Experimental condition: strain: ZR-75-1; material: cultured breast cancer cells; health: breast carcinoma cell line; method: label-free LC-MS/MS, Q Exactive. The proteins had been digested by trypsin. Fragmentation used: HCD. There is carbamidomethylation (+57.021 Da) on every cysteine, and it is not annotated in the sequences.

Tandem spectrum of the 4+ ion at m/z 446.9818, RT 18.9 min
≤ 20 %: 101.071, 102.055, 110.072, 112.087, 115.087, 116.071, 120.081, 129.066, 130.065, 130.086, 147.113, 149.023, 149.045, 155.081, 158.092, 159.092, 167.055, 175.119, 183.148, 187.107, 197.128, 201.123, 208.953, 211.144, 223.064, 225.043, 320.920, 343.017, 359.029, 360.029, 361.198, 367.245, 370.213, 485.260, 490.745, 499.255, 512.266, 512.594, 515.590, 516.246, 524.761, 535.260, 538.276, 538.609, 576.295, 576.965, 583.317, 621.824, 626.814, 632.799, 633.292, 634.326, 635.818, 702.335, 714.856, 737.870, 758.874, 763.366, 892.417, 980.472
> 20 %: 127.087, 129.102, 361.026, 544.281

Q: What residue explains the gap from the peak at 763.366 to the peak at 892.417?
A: Spacing 129.051 -> glutamate (E), residue mass 129.043.

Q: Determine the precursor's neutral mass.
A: Mass (neutral) 1783.898 Da, computed as (m/z − 1.00728) × 4.

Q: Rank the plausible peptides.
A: GPPLRSEREEVSSWR
Confidence in the match: confident
Other candidates: n/a

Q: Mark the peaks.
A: 175.12 y1 | 361.20 y2 | 535.26 y4 | 634.33 y5 | 763.37 y6 | 892.42 y7 | 524.76 y8++ | 632.80 y10++ | 544.28 y13+++ | 155.08 b2 | 576.30 b10++ | 158.09 y1-NH3 | 516.25 y8-NH3++ | 702.34 y11-NH3++ | 758.87 y12-NH3++ | 127.09 a2 | 183.15 int PL-CO | 187.11 int VS | 211.14 int PL | 367.25 int PLR | 583.32 int PLRSE | 102.06 imm E | 112.09 imm R-NH3 | 159.09 imm W

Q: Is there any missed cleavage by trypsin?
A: 2 missed, following R5 and R8.

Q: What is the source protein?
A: Eukaryotic translation initiation factor 3 subunit A (EIF3A, Q14152), residues 1297 to 1311.

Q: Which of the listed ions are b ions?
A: b2 and b10.

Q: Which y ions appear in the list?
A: y1, y2, y4, y5, y6, y7, y8, y10 and y13.